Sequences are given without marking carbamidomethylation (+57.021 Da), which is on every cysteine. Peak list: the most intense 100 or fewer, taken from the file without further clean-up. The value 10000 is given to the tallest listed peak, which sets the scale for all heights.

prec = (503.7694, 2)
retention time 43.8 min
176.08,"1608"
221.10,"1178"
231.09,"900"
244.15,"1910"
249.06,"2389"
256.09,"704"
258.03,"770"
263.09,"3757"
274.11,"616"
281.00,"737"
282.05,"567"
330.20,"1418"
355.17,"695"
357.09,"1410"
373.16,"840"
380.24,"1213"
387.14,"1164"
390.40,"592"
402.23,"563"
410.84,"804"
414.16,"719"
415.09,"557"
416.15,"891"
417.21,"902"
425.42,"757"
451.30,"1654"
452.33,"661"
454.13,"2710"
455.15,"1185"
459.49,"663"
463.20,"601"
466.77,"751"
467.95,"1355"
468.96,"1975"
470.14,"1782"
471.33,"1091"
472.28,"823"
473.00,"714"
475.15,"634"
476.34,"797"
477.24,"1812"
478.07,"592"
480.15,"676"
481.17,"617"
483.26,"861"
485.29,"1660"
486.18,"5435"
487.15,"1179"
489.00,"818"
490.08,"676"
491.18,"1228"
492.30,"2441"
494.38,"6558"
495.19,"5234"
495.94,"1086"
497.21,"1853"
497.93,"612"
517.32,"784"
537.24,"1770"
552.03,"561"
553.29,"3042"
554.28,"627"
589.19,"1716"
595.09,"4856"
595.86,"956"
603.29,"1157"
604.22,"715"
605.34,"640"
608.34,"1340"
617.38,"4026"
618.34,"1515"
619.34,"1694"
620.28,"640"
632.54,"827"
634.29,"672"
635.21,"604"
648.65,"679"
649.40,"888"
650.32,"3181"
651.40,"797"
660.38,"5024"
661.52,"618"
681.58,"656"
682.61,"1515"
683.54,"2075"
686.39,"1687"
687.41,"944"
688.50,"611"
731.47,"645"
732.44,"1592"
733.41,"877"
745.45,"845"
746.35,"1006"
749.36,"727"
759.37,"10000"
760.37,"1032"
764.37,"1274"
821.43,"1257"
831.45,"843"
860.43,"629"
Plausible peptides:
1) DAAVLFQSR - near certain
Modifications: none
Formula: C44H71N13O14
Intensity explained: 18%
Cleavages seen: 6 of 8
Order taken from the database: D1-A2, S8-R9
Peak assignments:
| m/z | ion |
|---|---|
| 537.24 | y4 |
| 650.32 | y5 |
| 749.36 | y6 |
| 410.84 | y7 2+ |
| 258.03 | b3 |
| 357.09 | b4 |
| 617.38 | b6 |
| 745.45 | b7 |
| 244.15 | y2-H2O |
| 373.16 | y3-NH3 |
| 731.47 | y6-H2O |
| 494.38 | precursor-H2O 2+ |
| 618.34 | b6 iso1 |
| 651.40 | y5 iso1 |

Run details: Proteins were proteolysed with trypsin. The spectra were recorded with CID fragmentation. Fragment tolerance: 0.5 m/z.